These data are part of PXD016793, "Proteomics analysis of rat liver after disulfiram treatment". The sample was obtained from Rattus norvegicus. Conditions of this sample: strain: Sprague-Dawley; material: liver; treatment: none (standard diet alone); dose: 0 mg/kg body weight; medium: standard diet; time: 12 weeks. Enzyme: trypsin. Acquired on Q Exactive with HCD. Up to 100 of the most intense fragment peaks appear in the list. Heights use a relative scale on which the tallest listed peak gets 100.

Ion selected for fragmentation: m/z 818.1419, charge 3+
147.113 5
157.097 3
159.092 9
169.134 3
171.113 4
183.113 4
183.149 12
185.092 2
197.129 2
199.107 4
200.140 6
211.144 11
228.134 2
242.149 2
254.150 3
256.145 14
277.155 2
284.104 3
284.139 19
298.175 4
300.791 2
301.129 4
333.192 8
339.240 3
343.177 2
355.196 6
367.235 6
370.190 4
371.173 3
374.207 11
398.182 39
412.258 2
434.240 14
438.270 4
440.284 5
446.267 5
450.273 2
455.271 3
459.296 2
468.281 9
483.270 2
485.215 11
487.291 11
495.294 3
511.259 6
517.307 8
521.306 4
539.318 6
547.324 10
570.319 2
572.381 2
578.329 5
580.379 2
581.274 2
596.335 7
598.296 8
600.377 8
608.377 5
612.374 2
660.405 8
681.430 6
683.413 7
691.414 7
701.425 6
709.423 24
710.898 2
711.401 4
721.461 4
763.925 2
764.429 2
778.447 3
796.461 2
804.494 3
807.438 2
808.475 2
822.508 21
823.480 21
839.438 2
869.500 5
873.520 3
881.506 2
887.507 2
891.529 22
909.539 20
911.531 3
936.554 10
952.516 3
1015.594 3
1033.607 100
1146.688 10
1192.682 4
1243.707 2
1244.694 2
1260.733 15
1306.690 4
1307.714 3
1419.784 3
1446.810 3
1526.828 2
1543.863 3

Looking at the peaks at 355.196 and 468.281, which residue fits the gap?
The gap is 113.085, which matches leucine or isoleucine (L/I), residue mass 113.084.

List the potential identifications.
TPVGIAGLISPWNLPLYLLTWK
Confidence: confident, 99%

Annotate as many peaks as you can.
y1 (147.113); internal VG (157.097); Imm-W (159.092); internal PV-CO (169.134); a2 (171.113); internal LP-CO (183.149); internal SP (185.092); internal PV (197.129); b2 (199.107); internal NL-CO (200.140); internal LP (211.144); internal NL (228.134); internal GIA (242.149); internal PVG (254.150); internal PW-CO (256.145); internal LY (277.155); internal PW (284.139); b3 (298.175); internal WN (301.129); y2 (333.192); b4 (355.196); internal PVGI (367.235); internal SPW (371.173); internal PLY (374.207); internal PWN (398.182); y3 (434.240); internal NLPL (438.270); a5 (440.284); b5-H2O (450.273); b5 (468.281); internal SPWN (485.215); internal LPLY (487.291); internal PVGIAG (495.294); y8²⁺ (517.307); b6-H2O (521.306); b6 (539.318); y4 (547.324); b7-H2O (578.329); b7 (596.335); internal PLYLL (600.377); y5 (660.405); a8 (681.430); b8-H2O (691.414); internal PLYLLT (701.425); b8 (709.423); y12-NH3²⁺ (763.925); y12-NH3²⁺+i (764.429); b9-H2O (804.494); y13-NH3²⁺ (807.438); b9 (822.508); b10-H2O (891.529); b10 (909.539); y7 (936.554); y8-H2O (1015.594); y8 (1033.607); y9 (1146.688); y10-NH3 (1243.707); y10 (1260.733); y11 (1446.810); y12-NH3 (1526.828); y12 (1543.863)

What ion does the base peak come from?
m/z 1033.607 is due to y8, that is, the last 8 residues (PLYLLTWK), charge 1+.